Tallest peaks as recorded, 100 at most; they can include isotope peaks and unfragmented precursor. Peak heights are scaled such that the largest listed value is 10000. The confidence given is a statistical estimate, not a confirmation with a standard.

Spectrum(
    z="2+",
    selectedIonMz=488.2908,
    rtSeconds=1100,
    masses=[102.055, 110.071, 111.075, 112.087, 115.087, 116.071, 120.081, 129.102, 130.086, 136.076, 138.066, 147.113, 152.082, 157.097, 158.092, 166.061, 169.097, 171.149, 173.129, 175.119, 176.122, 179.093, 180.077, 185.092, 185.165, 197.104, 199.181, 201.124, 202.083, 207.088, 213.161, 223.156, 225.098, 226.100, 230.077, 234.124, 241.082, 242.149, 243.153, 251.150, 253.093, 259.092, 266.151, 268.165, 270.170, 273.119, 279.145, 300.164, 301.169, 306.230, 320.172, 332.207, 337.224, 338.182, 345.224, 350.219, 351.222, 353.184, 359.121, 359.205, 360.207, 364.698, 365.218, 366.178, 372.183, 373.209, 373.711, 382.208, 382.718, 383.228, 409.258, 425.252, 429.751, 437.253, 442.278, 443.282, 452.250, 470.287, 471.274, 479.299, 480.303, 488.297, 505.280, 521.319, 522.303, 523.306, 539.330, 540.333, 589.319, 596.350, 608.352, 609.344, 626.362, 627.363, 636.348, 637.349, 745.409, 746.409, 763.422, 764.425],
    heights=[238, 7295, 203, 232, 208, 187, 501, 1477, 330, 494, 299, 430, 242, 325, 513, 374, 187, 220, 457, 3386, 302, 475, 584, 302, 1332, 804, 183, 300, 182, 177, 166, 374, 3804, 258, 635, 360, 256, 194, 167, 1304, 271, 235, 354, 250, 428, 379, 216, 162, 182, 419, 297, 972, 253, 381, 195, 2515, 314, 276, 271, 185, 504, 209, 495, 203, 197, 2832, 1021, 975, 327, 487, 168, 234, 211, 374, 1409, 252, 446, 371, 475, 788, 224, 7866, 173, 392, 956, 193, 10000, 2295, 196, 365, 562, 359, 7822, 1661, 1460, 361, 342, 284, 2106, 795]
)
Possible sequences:
* VLHSPPAVR | secure
Calculated mass: 974.5661 Da | Precursor error: +0.9 ppm | Explained intensity: 69% | Bond coverage: 6 of 8
Fragment assignments: y1 175.119, y3 345.224, y4 442.278, y5 539.330, y5^2 270.170, y6 626.362, y7 763.422, b2 213.161, b3 350.219, b4 437.253, y1-NH3 158.092, y4-NH3 425.252, y5-NH3 522.303, y6-H2O 608.352, y7-H2O 745.409, y7-H2O^2 373.209, y8-H2O^2 429.751, b3-H2O 332.207, a2 185.165, a4 409.258, int. SP-CO 157.097, int. PA 169.097, int. SP 185.092, int. HS-CO 197.104, int. HS-H2O 207.088, int. LH-CO 223.156, int. HS 225.098, int. LH 251.150, int. PPA 266.151, int. PAV 268.165, int. LHS-H2O 320.172, int. LHS 338.182, int. SPPA 353.184, int. PPAV 365.218, Imm-H 110.071, Imm-R-NH3 112.087, Imm-H M+1 111.075, y1 M+1 176.122, int. HS M+1 226.100, b3 M+1 351.222, y7-H2O^2 M+1 373.711, y4 M+1 443.282, y5-NH3 M+1 523.306, y5 M+1 540.333, y6 M+1 627.363, y7-H2O M+1 746.409, y7 M+1 764.425

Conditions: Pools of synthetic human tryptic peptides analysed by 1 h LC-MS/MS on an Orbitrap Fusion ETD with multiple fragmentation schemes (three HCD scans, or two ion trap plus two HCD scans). The sample: run type: standard. Fragmentation = HCD. Source: synthetic peptides.